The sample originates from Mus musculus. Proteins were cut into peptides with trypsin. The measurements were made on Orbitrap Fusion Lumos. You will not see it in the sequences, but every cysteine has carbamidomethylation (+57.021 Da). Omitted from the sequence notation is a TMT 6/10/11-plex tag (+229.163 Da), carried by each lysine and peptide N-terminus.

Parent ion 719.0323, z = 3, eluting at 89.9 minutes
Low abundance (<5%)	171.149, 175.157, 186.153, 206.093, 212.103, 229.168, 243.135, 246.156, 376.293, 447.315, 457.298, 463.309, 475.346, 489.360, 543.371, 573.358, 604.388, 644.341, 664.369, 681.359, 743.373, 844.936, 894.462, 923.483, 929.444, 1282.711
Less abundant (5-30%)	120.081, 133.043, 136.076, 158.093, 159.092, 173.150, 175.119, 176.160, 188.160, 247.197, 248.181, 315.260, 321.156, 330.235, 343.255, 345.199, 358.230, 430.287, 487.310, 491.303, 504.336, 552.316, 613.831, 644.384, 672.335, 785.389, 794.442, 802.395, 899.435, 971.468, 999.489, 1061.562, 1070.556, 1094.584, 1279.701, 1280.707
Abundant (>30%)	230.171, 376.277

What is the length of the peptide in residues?
16 residues.

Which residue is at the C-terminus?
R = arginine.

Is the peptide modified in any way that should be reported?
No.

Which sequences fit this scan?
1. QPCGAADRFELELTYR [near certain]

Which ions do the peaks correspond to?
- 230.171: intact tag
- 175.119: y1
- 358.230: b1
- 136.076: imm(Y)
- 120.081: imm(F)
- 899.435: y15^2
- 330.235: a1
- 613.831: y9^2
- 802.395: b12^2
- 552.316: y4
- 794.442: y6
- 158.093: y1-NH3
- 1070.556: y8
- 672.335: b4
- 321.156: y2-NH3
- 133.043: imm(C(cam))
- 681.359: y5
- 743.373: b5
- 644.341: a4
- 929.444: b7
- 923.483: y7

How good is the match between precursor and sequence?
Calculation gives m/z 719.0316, hence an error of +0.9 ppm.

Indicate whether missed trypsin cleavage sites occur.
The number of missed sites is 1: after R8.

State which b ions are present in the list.
b1, b4, b5, b7 and b12.